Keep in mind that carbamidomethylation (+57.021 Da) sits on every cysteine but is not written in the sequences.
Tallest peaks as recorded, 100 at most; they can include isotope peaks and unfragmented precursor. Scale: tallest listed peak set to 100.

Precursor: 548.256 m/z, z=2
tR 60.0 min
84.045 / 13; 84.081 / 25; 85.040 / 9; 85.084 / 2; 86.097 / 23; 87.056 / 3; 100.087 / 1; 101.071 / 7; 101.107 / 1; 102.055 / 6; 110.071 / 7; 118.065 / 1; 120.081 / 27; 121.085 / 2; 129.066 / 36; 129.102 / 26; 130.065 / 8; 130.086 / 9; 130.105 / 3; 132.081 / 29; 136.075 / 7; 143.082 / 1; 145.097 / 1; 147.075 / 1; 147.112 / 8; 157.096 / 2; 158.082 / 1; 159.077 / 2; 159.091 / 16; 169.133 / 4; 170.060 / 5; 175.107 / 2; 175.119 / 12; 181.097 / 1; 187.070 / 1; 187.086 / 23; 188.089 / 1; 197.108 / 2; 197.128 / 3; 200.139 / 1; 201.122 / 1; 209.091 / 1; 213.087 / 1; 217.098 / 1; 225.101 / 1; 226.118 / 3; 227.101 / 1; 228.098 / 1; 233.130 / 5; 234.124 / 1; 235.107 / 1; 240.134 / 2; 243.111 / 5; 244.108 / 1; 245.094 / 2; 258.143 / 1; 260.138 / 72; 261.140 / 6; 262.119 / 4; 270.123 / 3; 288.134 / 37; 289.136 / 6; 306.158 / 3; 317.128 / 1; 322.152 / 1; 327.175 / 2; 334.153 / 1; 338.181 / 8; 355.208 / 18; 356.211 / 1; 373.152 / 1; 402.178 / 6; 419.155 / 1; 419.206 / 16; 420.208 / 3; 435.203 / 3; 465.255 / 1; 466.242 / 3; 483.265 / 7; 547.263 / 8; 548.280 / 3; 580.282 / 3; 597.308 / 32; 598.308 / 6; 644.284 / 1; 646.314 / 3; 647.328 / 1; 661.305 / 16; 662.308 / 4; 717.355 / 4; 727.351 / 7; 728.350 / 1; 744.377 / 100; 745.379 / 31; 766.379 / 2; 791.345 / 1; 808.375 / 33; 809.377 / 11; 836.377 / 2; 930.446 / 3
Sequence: TWFNQPM(ox)R [99%]
Modified residues: oxidation on M7
Elemental formula: C49H70N14O13S
Intensity explained: 59%
Bonds covered: 5 of 7
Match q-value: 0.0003
Observed mass: 1094.497 Da
Ions assigned: y1+ 175.119; y2+ 322.152; y3+ 419.206; y5+ 661.305; y6+ 808.375; b2+ 288.134; b3+ 435.203; y3-CH4SO+ 355.208; y3-NH3+ 402.178; y4-CH4SO+ 483.265; y5-CH4SO+ 597.308; y5-NH3+ 644.284; y6-CH4SO+ 744.377; y6-NH3+ 791.345; b2-H2O+ 270.123; a2+ 260.138; int QPM(ox) 373.152; Q-NH3 immonium 84.045; N immonium 87.056; Q immonium 101.071; F immonium 120.081; W immonium 159.091; F immonium iso1 121.085; a2+ iso1 261.140; b2+ iso1 289.136; y3-CH4SO+ iso1 356.211; y3+ iso1 420.208; y5-CH4SO+ iso1 598.308; y5+ iso1 662.308; y6-CH4SO+ iso1 745.379; y6+ iso1 809.377

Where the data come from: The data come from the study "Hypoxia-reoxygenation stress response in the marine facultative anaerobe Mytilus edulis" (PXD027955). This one is from Mytilus edulis. Conditions of this sample: material: digestive gland mitochondria; extract: phosphoprotein enrichment; treatment: normoxic control. The protease here was trypsin. Which instrument? Q Exactive.